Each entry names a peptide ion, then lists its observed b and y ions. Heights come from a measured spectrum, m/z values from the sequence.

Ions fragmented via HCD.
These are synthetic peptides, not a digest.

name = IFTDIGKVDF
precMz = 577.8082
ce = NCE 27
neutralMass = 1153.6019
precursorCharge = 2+
166.09, 128 = y1
261.16, 456 = b2
281.11, 100 = y2
362.21, 65 = b3
380.18, 15 = y3
447.73, 24 = y8++
477.23, 90 = b4
495.27, 25 = b9++
508.28, 43 = y4
521.27, 48 = y9++
565.30, 334 = y5
590.32, 28 = b5
678.38, 218 = y6
793.41, 207 = y7
874.50, 74 = b8
894.46, 1000 = y8
989.53, 94 = b9
1041.53, 221 = y9
$$$$

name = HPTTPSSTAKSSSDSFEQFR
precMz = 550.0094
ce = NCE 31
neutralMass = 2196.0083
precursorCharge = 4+
175.12, 222 = y1
235.12, 392 = b2
290.15, 13 = y4++
322.19, 225 = y2
336.17, 16 = b3
363.68, 61 = y5++
437.21, 161 = b4
440.71, 31 = b9++
450.25, 654 = y3
491.23, 18 = b15+++
548.28, 21 = b11++
579.29, 1000 = y4
583.26, 206 = b17+++
591.79, 18 = b12++
621.29, 70 = y17+++
621.30, 70 = b6
635.31, 30 = b13++
659.31, 29 = y11++
692.82, 166 = b14++
694.83, 29 = y12++
708.33, 71 = b7
726.36, 211 = y5
736.34, 99 = b15++
813.39, 80 = y6
880.42, 185 = b9
1189.51, 20 = y10
$$$$

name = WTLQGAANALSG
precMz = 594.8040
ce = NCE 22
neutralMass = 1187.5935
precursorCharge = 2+
163.07, 1000 = y2
276.16, 163 = y3
529.28, 123 = b4
657.34, 204 = b6
728.37, 143 = b7
842.42, 245 = b8
913.45, 999 = b9
1026.54, 354 = b10
$$$$

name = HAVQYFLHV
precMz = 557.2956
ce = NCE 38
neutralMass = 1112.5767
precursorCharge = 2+
118.09, 40 = y1
209.10, 793 = b2
255.15, 1000 = y2
308.17, 225 = b3
436.23, 274 = b4
599.29, 313 = b5
678.36, 73 = y5
746.36, 252 = b6
859.45, 161 = b7
$$$$

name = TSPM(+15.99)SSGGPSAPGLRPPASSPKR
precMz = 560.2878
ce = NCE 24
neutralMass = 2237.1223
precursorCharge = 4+
175.12, 5 = y1
189.09, 52 = b2
244.15, 2 = y4++
400.27, 3 = y3
420.24, 2 = y8++
421.58, 486 = y12+++
433.18, 18 = b4
445.26, 49 = y13+++
487.30, 2 = y4
498.29, 3 = y9++
506.62, 76 = y15+++
520.21, 7 = b5
525.63, 18 = y16+++
544.64, 19 = y17+++
554.83, 12 = y10++
573.65, 20 = y18+++
583.34, 64 = y11++
602.66, 44 = y19+++
607.24, 9 = b6
631.87, 1000 = y12++
651.67, 19 = y20+++
664.26, 4 = b7
667.39, 56 = y13++
684.02, 172 = y21+++
710.90, 58 = y14++
713.03, 2 = y22+++
721.28, 18 = b8
759.43, 18 = y15++
787.94, 4 = y16++
797.39, 2 = b17++
816.45, 8 = y17++
903.48, 5 = y19++
905.37, 9 = b10
976.40, 15 = b11
$$$$

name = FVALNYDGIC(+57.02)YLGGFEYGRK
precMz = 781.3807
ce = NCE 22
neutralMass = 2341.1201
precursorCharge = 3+
247.14, 492 = b2
318.18, 351 = b3
431.27, 68 = b4
457.23, 36 = y8++
523.30, 30 = y4
545.31, 39 = b5
595.30, 29 = y10++
675.32, 40 = y11++
708.37, 22 = b6
760.37, 120 = y13++
817.89, 190 = y14++
899.42, 187 = y15++
913.45, 37 = y8
956.44, 651 = y16++
1012.98, 256 = y17++
1048.50, 1000 = y18++
1098.51, 37 = b19++
$$$$

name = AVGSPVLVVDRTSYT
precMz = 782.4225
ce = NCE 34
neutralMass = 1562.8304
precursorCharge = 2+
120.07, 32 = y1
171.11, 580 = b2
228.13, 257 = b3
283.13, 54 = y2
315.17, 154 = b4
412.22, 75 = b5
511.29, 53 = b6
624.37, 40 = b7
625.34, 49 = y11++
627.31, 283 = y5
742.34, 235 = y6
841.41, 684 = y7
940.47, 769 = y8
1053.56, 823 = y9
1093.64, 25 = b11
1152.63, 238 = y10
1249.68, 1000 = y11
1281.72, 24 = b13
1336.71, 31 = y12
1393.73, 312 = y13
$$$$

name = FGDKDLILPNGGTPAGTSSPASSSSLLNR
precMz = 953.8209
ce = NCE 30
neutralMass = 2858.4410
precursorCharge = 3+
175.12, 79 = y1
289.16, 74 = y2
320.12, 26 = b3
402.25, 91 = y3
448.22, 59 = b4
515.33, 42 = y4
516.28, 289 = y10++
559.79, 66 = y11++
563.25, 103 = b5
585.81, 32 = b11++
602.36, 78 = y5
664.85, 30 = b13++
676.33, 267 = b6
682.34, 20 = y14++
689.39, 110 = y6
717.86, 14 = y15++
748.89, 24 = b15++
766.39, 582 = y16++
776.43, 173 = y7
789.41, 599 = b7
816.91, 42 = y17++
845.42, 32 = y18++
863.46, 267 = y8
902.50, 811 = b8
934.50, 156 = y9
979.48, 303 = y21++
999.55, 21 = b9
1031.55, 1000 = y10
1036.02, 65 = y22++
1113.59, 35 = b10
1118.58, 301 = y11
1170.62, 22 = b11
1205.61, 315 = y12
1206.62, 142 = y25++
1227.64, 31 = b12
1306.66, 99 = y13
1328.68, 146 = b13
1363.68, 244 = y14
1434.72, 74 = y15
1531.77, 362 = y16
1746.86, 14 = y19
$$$$

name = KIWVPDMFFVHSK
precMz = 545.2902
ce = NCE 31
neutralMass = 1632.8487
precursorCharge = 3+
147.11, 133 = y1
234.14, 195 = y2
235.64, 19 = y4++
242.19, 64 = b2
309.17, 139 = y5++
371.20, 539 = y3
382.71, 187 = y6++
428.27, 76 = b3
448.23, 125 = y7++
470.27, 475 = y4
527.33, 669 = b4
554.27, 485 = y9++
603.80, 68 = y10++
617.34, 1000 = y5
696.84, 24 = y11++
739.41, 785 = b6
753.38, 29 = y12++
764.41, 720 = y6
870.45, 379 = b7
895.45, 182 = y7
1010.48, 177 = y8
1017.52, 120 = b8
1107.53, 342 = y9
1206.60, 39 = y10
$$$$